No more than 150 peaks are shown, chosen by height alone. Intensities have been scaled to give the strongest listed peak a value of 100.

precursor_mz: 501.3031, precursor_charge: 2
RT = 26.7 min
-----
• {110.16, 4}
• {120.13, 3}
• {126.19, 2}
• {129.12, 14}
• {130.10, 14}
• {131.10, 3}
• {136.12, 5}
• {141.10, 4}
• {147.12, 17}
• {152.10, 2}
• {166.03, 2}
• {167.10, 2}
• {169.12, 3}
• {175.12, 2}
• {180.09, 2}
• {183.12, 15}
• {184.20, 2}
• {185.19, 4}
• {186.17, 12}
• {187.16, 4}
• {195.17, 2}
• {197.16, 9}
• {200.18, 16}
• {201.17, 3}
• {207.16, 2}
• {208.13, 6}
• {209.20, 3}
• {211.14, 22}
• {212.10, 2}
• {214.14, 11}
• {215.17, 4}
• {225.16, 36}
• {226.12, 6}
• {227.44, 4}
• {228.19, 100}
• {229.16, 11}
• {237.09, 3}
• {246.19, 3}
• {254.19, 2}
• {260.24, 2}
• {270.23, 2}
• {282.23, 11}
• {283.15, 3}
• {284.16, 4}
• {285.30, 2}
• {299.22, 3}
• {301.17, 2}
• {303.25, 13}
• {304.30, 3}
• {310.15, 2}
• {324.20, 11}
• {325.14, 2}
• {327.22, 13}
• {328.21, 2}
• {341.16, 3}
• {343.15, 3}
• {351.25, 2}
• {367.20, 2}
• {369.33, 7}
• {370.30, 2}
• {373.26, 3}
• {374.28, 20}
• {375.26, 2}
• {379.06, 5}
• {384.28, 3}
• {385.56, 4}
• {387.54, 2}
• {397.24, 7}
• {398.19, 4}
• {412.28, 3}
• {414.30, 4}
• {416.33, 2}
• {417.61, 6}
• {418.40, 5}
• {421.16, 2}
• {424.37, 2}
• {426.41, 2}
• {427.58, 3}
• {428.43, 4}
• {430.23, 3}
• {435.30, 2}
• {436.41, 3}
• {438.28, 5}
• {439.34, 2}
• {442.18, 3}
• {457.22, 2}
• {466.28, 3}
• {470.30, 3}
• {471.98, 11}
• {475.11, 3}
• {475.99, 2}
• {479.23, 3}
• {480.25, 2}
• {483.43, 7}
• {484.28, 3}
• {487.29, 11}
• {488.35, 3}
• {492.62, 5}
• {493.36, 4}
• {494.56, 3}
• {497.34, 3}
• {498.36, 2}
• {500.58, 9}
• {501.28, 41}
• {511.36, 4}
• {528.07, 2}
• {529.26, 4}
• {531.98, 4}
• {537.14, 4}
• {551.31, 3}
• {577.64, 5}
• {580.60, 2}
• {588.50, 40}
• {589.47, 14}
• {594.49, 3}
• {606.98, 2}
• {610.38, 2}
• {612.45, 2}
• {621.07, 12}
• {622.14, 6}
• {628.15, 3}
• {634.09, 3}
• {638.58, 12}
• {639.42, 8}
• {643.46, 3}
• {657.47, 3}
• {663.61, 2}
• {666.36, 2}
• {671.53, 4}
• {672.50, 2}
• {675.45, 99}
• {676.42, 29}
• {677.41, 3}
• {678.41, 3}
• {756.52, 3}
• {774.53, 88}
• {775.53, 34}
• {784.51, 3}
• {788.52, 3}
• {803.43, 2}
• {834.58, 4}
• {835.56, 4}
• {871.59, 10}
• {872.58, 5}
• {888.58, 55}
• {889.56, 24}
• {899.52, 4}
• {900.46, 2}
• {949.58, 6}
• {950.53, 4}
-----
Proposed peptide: INVSTIAGVK [firm, 99%]
PTMs: none; Elemental formula: C44H80N12O14; Theoretical neutral mass: 1000.5917 Da; Error: -0.0 ppm; Explained intensity: 54%; Bonds covered: 9 of 9; Protein: Collagenase and related protease-like protein (Ccel_1040, B8I9E2); Residues: 127-136; Neutral mass: 1000.592 Da; Order not fixed by the main ion series: none
Assigned peaks:
ion	m/z
y1-H2O	129.12
y1	147.12
a2	200.18
b2-NH3	211.14
b2	228.19
y2	246.19
a3	299.22
y3	303.25
b3	327.22
y4	374.28
y4 M+1	375.26
b4-NH3	397.24
b4	414.30
y5	487.29
y5 M+1	488.35
b5-H2O	497.34
y6	588.50
y6 M+1	589.47
b6-H2O	610.38
y7-H2O	657.47
y7	675.45
y7 M+1	676.42
y8	774.53
y8 M+1	775.53
y9-NH3	871.59
y9-NH3 M+1	872.58
y9	888.58
y9 M+1	889.56

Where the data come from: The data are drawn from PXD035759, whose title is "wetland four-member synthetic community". The sample: organism: Ruminiclostridium cellulolyticum + Desulfovibrio vulgaris + Methanospirillum hungatei + Methanosaeta concilii; strain: H10 + Hildenborough + JF-1 + GP6; material: cells (quad-culture cell pellet); medium: modified VM medium with 10 g/L cellulose. Enzyme used for proteolysis: trypsin. Setup: LTQ Orbitrap Elite, HCD. Expect fragment mass errors of up to 0.5 m/z.